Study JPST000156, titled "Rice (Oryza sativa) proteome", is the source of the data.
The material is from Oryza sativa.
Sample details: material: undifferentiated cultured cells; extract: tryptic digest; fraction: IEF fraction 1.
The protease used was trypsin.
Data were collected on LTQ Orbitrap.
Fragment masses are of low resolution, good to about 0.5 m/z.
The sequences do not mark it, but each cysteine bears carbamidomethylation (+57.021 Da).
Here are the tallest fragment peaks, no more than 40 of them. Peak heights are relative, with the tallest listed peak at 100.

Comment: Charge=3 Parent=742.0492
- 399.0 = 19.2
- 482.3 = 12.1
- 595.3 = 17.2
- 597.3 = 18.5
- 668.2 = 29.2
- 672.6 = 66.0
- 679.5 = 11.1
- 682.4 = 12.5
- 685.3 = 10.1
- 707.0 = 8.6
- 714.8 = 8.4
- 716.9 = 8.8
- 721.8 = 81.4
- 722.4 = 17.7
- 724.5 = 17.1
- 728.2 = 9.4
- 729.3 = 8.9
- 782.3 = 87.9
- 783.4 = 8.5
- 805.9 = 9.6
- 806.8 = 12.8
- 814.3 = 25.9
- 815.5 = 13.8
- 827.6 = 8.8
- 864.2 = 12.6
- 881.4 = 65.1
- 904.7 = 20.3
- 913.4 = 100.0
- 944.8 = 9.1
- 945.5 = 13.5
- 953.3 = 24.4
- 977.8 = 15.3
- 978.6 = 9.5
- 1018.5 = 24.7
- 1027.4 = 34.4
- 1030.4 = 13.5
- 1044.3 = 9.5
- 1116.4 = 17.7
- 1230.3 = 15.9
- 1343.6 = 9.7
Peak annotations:
y4	482.3
y5	597.3
y6	668.2
y7	782.3
y8	881.4
y13^2+	728.2
y17^2+	913.4
y18^2+	977.8
y19^2+	1027.4
b4	399.0
b6	595.3
b7	682.4
b11	1116.4
b13	1343.6
b13^2+	672.6
b14^2+	721.8
b16^2+	814.3
b18^2+	953.3
y19-H2O^2+	1018.5
y7 iso1	783.4
Putative peptide: GIVEPVSSTFVNLVNADYTAK
Posterior probability: 99%
Modified residues: none
Chemical formula: C100H158N24O33
Calculated monoisotopic mass: 2223.1423 Da
Precursor mass error: -7.4 ppm
Stretches of unproven order: G1-I2, P5-V6, T9-V11, N12-L13, T19-K21